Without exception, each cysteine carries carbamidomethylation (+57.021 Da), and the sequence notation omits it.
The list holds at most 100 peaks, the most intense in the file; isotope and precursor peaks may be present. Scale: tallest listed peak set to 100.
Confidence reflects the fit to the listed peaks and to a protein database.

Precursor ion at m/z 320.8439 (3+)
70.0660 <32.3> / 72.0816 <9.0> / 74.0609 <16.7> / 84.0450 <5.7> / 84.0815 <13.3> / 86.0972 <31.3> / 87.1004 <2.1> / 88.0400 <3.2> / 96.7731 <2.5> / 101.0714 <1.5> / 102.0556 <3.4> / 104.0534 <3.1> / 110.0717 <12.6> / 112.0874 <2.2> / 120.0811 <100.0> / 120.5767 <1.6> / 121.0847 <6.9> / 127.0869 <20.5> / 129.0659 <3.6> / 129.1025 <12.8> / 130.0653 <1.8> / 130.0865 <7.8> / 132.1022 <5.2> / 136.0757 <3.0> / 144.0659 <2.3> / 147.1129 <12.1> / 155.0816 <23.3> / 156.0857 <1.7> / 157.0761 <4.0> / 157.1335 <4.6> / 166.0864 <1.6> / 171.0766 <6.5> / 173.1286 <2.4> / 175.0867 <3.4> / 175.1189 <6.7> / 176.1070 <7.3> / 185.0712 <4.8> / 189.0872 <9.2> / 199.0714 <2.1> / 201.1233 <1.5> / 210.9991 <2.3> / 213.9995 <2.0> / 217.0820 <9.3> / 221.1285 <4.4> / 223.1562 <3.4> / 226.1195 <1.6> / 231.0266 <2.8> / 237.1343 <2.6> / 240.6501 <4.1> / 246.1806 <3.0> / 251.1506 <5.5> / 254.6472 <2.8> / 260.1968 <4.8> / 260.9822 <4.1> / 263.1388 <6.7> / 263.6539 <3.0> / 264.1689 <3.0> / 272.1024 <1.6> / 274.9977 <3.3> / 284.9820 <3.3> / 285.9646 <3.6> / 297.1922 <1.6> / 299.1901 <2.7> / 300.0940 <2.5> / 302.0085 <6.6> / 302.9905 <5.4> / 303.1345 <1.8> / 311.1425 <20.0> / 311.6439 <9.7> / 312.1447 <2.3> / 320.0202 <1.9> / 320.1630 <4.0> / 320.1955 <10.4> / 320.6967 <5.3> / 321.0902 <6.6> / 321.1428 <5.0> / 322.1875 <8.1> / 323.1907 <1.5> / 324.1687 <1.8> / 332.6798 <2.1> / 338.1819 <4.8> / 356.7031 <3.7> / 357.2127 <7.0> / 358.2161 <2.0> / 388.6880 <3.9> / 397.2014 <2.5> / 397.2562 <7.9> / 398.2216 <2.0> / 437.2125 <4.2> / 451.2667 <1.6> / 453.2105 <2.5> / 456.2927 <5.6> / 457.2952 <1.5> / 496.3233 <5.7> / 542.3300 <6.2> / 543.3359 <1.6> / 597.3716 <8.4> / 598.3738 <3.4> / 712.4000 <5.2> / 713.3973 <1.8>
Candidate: FTDTVHIK
Probability: 99%
Modified residues: none | Chemical formula: C44H69N11O13 | Monoisotopic mass: 959.5076 Da | Mass error: +2.3 ppm | Cleavages seen: 6 of 7 | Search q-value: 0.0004
What each peak is: 147.1129 is y(1) | 74.0609 is y(1)^2 | 260.1968 is y(2) | 397.2562 is y(3) | 496.3233 is y(4) | 597.3716 is y(5) | 299.1901 is y(5)^2 | 712.4000 is y(6) | 356.7031 is y(6)^2 | 129.1025 is y(1)-H2O | 130.0865 is y(1)-NH3 | 398.2216 is y(7)-H2O^2 | 221.1285 is a(2) | 338.1819 is internal TVH | 451.2667 is internal TVHI | 453.2105 is internal DTVH | 72.0816 is immonium V | 84.0815 is immonium K-NH3 | 86.0972 is immonium L/I | 88.0400 is immonium D | 110.0717 is immonium H | 120.0811 is immonium F | 87.1004 is immonium L/I M+1 | 121.0847 is immonium F M+1 | 598.3738 is y(5) M+1 | 713.3973 is y(6) M+1

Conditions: Proteolysis: trypsin. These are HCD spectra acquired on Q Exactive.